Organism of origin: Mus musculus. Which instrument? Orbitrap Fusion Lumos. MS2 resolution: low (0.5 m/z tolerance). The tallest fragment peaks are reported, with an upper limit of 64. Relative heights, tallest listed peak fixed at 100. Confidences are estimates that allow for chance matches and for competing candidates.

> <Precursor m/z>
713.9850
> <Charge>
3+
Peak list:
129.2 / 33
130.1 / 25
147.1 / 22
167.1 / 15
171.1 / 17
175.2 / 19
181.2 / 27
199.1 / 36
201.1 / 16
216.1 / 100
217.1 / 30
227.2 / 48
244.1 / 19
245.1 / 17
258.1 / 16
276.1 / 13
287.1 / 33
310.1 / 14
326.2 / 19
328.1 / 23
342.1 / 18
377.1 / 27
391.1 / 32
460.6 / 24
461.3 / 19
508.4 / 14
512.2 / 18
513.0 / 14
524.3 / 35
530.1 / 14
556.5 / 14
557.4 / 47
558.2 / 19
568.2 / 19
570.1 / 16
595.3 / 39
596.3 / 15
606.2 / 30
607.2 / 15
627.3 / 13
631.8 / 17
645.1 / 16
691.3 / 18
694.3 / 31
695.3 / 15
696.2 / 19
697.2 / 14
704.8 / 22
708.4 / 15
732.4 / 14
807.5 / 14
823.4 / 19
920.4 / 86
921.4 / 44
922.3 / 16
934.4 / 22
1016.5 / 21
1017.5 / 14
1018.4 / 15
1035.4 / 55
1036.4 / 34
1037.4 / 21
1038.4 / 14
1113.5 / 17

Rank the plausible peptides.
SQAPETTM[+15.9949]DQDPEVAFTEK
Probability correct: 0.99

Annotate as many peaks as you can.
| m/z | ion |
|---|---|
| 147.1 | y1 |
| 216.1 | b2 |
| 258.1 | y2-H2O |
| 276.1 | y2 |
| 287.1 | b3 |
| 377.1 | y3 |
| 524.3 | y4 |
| 595.3 | y5 |
| 596.3 | y5 iso1 |
| 694.3 | y6 |
| 695.3 | y6 iso1 |
| 823.4 | y7 |
| 920.4 | y8 |
| 921.4 | y8 iso1 |
| 1035.4 | y9 |
| 1036.4 | y9 iso1 |